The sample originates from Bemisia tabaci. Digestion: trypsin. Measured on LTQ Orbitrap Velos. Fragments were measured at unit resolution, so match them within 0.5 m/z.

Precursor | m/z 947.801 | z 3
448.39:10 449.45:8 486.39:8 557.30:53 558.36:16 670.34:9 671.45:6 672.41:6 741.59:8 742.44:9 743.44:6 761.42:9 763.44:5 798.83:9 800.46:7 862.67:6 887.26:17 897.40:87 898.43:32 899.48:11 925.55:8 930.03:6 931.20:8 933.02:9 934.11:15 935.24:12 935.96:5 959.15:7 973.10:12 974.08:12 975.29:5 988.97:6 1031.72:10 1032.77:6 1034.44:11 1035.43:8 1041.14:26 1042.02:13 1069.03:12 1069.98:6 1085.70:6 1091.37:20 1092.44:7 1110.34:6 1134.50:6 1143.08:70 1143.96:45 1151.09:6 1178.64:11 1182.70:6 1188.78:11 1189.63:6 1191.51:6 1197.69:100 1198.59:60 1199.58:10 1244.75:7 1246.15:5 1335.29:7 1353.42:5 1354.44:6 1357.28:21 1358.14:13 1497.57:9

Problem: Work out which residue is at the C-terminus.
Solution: Arginine [R].

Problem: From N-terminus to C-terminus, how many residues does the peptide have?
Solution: 26 amino acid residues.

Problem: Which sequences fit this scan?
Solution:
1) KGC[Methylthio]IPTDTIGTILEMMGHPQDAPTLR: 99%

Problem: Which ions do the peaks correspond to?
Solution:
| m/z | ion |
|---|---|
| 486.39 | y4 |
| 557.30 | y5 |
| 800.46 | y7 |
| 897.40 | y8 |
| 1034.44 | y9 |
| 1091.37 | y10 |
| 934.11 | y17^2+ |
| 1041.14 | y19^2+ |
| 1197.69 | y22^2+ |
| 1357.28 | y25^2+ |
| 973.10 | b18^2+ |
| 1085.70 | b20^2+ |
| 1143.08 | b21^2+ |
| 1178.64 | b22^2+ |
| 798.83 | y14^2+ or y22^3+ |
| 558.36 | y5 iso1 |
| 898.43 | y8 iso1 |
| 1035.43 | y9 iso1 |
| 1092.44 | y10 iso1 |

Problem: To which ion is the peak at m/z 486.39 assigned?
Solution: The peak at m/z 486.39 is assigned to y4, which represents the last 4 residues (PTLR), charge 1+.

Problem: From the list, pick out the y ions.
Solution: y4, y5, y7, y8, y9, y10, y17, y19, y22 and y25.

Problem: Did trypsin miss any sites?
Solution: After K1; 1 in total.